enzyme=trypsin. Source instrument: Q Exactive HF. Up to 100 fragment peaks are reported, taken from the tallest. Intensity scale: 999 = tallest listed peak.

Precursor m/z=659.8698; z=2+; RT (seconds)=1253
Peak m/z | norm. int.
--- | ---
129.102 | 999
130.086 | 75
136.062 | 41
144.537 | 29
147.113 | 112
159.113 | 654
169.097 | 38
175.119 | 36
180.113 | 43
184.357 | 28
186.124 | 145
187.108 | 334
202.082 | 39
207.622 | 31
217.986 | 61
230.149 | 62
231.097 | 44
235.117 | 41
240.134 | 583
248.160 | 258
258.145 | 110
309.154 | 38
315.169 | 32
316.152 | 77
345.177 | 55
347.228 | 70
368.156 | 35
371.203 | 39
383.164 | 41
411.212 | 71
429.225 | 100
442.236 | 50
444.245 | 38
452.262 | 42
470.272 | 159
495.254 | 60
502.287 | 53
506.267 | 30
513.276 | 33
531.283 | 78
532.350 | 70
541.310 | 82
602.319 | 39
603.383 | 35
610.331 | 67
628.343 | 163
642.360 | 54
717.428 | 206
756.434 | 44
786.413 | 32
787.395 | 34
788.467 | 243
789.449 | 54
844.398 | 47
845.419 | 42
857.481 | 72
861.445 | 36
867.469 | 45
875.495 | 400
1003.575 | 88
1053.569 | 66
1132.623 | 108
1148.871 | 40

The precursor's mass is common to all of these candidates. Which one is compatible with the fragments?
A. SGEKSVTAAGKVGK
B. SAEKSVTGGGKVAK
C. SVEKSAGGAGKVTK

C
Tally of matched b and y ions: 2 for A, 4 for B and 16 for C.

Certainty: 0.99
Marked peaks: 129.102 y1-H2O; 130.086 y1-NH3; 147.113 y1; 159.113 a2; 169.097 b2-H2O; 186.124 internal GK; 187.108 b2; 230.149 y2-H2O; 240.134 internal EK-H2O; 248.160 y2; 258.145 internal EK; 316.152 b3; 345.177 internal EKS; 347.228 y3; 444.245 b4; 531.283 b5; 532.350 y5; 602.319 b6; 603.383 y6; 717.428 y8; 787.395 b9; 788.467 y9; 857.481 y10-H2O; 875.495 y10; 1003.575 y11; 1053.569 b12-H2O; 1132.623 y12